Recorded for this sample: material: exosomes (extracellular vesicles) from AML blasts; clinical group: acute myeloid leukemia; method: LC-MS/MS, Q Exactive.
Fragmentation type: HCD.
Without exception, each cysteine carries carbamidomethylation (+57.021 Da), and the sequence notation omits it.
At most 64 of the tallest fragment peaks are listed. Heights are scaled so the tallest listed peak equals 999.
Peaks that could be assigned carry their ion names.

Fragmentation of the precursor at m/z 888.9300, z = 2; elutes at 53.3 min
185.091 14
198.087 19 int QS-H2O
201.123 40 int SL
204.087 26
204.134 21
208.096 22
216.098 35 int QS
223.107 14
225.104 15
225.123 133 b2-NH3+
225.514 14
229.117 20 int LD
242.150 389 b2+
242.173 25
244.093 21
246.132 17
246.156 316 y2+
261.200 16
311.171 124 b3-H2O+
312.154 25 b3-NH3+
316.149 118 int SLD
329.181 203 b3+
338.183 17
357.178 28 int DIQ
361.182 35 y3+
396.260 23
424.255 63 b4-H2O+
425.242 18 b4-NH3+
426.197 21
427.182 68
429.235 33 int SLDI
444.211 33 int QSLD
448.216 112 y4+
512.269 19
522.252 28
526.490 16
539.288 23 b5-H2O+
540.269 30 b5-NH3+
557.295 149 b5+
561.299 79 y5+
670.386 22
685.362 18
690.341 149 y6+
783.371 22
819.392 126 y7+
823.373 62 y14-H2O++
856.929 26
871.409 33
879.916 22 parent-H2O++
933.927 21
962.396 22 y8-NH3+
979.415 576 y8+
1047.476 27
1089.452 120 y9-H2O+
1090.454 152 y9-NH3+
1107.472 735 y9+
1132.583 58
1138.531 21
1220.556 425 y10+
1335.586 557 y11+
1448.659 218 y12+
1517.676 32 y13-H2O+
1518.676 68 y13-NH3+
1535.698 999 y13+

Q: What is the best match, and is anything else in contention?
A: IQSLDIQCEELSDAR [near certain]

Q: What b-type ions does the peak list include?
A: b2, b3 and b5.

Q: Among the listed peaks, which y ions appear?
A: y2, y3, y4, y5, y6, y7, y8, y9, y10, y11, y12 and y13.

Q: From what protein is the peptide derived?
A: Ribonuclease inhibitor (RNH1, P13489), residues 5 to 19.